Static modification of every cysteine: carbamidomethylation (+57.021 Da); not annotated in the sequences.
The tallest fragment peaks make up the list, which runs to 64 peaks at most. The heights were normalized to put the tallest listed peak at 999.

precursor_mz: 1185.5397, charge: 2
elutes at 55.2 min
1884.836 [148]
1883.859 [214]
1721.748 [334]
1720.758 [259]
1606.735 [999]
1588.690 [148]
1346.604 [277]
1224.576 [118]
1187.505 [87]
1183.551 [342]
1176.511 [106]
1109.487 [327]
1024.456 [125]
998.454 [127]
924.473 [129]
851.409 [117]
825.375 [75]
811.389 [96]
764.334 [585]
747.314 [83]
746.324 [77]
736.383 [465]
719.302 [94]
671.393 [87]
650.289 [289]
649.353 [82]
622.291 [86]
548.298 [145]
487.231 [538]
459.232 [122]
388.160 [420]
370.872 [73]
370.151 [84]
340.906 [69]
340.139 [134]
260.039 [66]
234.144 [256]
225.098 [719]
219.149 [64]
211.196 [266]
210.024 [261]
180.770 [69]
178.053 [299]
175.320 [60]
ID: HSYVYNPYYGQFDSTGGTVSK
P(correct): 99%
Runners-up: none
Modified residues: none
Formula: C108H148N26O35
Explained intensity: 71%
Cleavages seen: 12 of 20
Neutral mass: 2369.065 Da
Peak annotations:
225.098,b2
234.144,y2
370.151,b3-H2O
388.160,b3
459.232,a4
487.231,b4
548.298,y6
649.353,y7
650.289,b5
736.383,y8
746.324,b6-H2O
747.314,b6-NH3
764.334,b6
851.409,y9
1024.456,b8
1176.511,p-H2O^2
1183.551,y12
1187.505,b9
1346.604,y13
1606.735,y15
1720.758,y16
1721.748,b14
1883.859,y17

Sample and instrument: Experimental condition: organism: human gut metagenome; material: feces; clinical group: healthy; extract: protein fraction from sequential DNA/RNA/protein extraction, in-gel tryptic digest. Protein digestion was performed with trypsin. What were the spectra measured on? Q Exactive HF.